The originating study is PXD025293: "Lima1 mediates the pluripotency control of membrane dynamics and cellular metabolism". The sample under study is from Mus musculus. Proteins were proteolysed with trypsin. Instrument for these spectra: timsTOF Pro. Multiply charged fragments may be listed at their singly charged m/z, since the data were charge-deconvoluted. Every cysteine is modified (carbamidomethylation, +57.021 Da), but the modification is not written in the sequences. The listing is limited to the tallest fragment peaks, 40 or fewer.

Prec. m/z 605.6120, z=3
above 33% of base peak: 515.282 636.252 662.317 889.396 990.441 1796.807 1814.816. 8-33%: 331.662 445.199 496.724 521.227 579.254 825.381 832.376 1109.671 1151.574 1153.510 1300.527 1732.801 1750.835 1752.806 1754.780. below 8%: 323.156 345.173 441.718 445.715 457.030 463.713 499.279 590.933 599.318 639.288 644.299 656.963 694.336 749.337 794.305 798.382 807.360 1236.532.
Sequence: KGTDIM[Oxidation]YTGT[Dehydrated]LDCWR
Probability correct: 0.90
Mods: oxidation on M6 and dehydration on T10
Formula: C78H119N21O25S2
Intensity explained: 67%
Cleavages seen: 8 of 14
Protein: ADP/ATP translocase 2 (Slc25a5, P51881)
Residues: 245-259
Taxon: Mus musculus
Observed mass: 1813.814 Da
Stretches of unproven order: K1-I5, C13-R15
Ion assignments:
521.227: y(3)
636.252: y(4)
749.337: y(5)
832.376: y(6)
889.396: y(7)
445.199: y(7)^2
990.441: y(8)
1153.510: y(9)
1300.527: y(10)
515.282: b(5)
662.317: b(6)
331.662: b(6)^2
825.381: b(7)
463.713: b(8)^2
644.299: b(6)-H2O
807.360: b(7)-H2O
639.288: b(12)-NH3^2
1814.816: prec